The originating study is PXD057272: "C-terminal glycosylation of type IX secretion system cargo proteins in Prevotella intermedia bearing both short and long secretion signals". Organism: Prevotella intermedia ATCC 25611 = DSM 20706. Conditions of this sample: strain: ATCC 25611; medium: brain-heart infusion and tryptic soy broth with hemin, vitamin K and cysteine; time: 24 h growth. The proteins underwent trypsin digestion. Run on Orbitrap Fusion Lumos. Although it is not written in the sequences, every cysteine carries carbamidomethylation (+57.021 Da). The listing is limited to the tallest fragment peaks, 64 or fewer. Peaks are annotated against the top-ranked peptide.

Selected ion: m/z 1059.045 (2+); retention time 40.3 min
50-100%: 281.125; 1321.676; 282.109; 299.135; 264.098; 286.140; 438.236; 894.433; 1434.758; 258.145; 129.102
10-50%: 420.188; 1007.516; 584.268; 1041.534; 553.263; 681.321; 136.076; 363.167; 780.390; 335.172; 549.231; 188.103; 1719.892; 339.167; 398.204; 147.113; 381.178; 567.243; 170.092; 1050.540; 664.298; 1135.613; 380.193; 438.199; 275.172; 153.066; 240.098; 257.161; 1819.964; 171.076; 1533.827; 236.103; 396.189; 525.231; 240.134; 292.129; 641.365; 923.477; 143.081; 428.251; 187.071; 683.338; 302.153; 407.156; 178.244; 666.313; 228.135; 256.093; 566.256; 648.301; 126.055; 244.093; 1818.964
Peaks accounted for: nothing assigned
Leading candidate: unknown